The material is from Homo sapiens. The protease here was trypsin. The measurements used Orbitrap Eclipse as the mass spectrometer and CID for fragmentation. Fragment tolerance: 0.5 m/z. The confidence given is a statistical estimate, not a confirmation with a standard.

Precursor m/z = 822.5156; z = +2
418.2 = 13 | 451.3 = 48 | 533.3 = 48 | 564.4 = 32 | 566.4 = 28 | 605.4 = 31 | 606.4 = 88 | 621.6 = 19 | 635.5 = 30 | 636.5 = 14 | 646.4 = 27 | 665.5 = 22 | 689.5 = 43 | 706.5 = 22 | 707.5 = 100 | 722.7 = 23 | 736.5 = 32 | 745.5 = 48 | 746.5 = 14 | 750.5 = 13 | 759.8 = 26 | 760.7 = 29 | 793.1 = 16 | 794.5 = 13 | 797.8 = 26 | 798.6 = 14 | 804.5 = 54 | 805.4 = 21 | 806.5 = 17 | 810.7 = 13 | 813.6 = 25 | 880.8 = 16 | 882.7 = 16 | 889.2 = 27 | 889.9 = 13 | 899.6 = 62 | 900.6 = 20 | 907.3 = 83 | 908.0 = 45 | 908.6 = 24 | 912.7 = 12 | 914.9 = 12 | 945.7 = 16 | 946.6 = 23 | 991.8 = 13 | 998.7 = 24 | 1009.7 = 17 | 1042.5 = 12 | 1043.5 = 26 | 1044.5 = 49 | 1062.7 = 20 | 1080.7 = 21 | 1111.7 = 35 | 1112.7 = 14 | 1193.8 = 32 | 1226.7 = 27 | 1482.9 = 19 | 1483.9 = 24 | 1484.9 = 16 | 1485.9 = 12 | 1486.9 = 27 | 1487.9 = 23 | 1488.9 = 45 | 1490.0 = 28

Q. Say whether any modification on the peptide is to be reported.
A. Yes, record a TMTpro tag on the N-terminus and a TMTpro tag on K9.

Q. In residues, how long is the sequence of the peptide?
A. The peptide is 9 residues long.

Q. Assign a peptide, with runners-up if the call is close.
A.
* [+304.2071]-LDLVYTALK[+304.2071] - firm, 99%

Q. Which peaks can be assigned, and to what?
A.
y_5 899.6
y_1 451.3
b_2 533.3
b_4 745.5
y_7 1111.7
y_2 564.4
b_8 1193.8
y_4 736.5
y_3 635.5
y_8 1226.7
b_3 646.4
precursor-18(2+) 813.6
y_6 998.7
b_5 908.6
b_7 1080.7
y_5 13C 900.6
b_7-18 1062.7
b_6 1009.7
y_7 13C 1112.7
b_4 13C 746.5
y_3 13C 636.5
b_1 418.2

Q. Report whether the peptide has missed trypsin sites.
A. No missed cleavages.

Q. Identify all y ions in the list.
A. y1, y2, y3, y4, y5, y6, y7 and y8.

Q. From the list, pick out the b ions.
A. b1, b2, b3, b4, b5, b6, b7 and b8.

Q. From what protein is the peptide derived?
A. Rho family-interacting cell polarization regulator 1 (RIPOR1, Q6ZS17), residues 78 to 86.